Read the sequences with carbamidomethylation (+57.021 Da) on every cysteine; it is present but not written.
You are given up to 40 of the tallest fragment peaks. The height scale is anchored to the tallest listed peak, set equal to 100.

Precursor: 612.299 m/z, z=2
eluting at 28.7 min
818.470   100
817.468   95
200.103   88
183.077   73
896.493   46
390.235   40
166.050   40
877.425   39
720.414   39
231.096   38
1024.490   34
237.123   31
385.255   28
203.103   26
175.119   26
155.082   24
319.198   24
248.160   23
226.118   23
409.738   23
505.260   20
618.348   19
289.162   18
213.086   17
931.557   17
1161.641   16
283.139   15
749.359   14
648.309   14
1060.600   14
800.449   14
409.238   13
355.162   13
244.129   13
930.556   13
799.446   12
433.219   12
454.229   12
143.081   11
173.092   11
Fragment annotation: 183.077: b(2)-NH3, 200.103: b(2), 226.118: internal AAT-H2O, 244.129: internal AAT, 248.160: y(2), 319.198: y(3), 390.235: y(4), 505.260: y(5), 618.348: y(6), 877.425: y(9), 1024.490: y(10)
Matches: {"AQFGSDLDAATK": "secure, 99%"}
Calculated monoisotopic mass: 1222.5830 Da
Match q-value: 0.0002
Protein match: ATP synthase subunit alpha (MMYC01_208904, A0A175VRU2)
Location: 446-457
Species: Madurella mycetomatis
Measured neutral mass: 1222.583 Da
Order not shown by the fragments: A1-Q2, G4-D6, T11-K12

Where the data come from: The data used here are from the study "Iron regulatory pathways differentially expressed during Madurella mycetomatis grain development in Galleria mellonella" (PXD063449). The material is from Madurella mycetomatis. Protein cleavage by trypsin. Note that the data were acquired on Q Exactive with HCD fragmentation.